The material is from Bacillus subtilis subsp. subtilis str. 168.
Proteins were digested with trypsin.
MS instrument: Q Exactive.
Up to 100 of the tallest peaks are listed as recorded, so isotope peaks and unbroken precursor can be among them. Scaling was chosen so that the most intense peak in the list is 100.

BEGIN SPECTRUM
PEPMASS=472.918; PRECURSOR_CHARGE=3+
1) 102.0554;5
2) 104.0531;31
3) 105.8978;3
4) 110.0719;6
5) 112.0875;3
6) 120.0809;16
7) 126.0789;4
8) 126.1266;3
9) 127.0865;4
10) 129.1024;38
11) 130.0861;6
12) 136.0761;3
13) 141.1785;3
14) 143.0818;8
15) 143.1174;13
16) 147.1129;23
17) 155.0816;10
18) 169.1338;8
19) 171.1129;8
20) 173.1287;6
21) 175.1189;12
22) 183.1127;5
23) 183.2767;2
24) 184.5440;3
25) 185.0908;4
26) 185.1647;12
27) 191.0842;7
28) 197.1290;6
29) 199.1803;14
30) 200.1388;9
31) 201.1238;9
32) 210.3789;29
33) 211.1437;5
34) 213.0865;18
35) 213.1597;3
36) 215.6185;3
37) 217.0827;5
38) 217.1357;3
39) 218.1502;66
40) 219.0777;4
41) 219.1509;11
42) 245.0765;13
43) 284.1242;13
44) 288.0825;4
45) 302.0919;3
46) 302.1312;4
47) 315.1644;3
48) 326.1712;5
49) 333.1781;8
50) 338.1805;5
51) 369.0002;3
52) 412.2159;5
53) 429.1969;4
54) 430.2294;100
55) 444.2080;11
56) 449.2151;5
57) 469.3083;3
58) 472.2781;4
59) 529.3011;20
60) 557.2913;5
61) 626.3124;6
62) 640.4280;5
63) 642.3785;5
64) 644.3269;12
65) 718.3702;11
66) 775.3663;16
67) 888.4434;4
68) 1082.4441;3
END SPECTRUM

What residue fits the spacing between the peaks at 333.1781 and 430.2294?
The gap equals 97.0513 and corresponds to proline (P), which has a residue mass of 97.0528.

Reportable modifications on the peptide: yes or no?
Negative.

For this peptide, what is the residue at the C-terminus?
K, lysine.

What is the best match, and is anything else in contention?
KADEISMLVPDAK
P(correct): 99%

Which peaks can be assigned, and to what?
y1 +K 147.1129, y2 +A 218.1502, y3 +D 333.1781, y4 +P 430.2294, y4^2 215.6185, y5 +V 529.3011, y6 +L 642.3785, b2 +KA 200.1388, b3 +D 315.1644, b4 +E 444.2080, b5 +I 557.2913, b6 +S 644.3269, b7 +M 775.3663, b8 +L 888.4434, y1-H2O 129.1024, y1-NH3 130.0861, y2-NH3 201.1238, y4-H2O 412.2159, b2-NH3 183.1127, b6-H2O 626.3124, VP-CO internal 169.1338, PD-CO internal 185.0908, LV-CO internal 185.1647, SM-CO internal 191.0842, VP internal 197.1290, PD internal 213.0865, LV internal 213.1597, DE-CO internal 217.0827, SM internal 219.0777, DE internal 245.0765, PDA internal 284.1242, ADEI internal 429.1969, E immonium 102.0554, M immonium 104.0531, y2 13C 219.1509

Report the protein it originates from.
Transcription-repair-coupling factor (mfd, P37474), residues 848 to 860.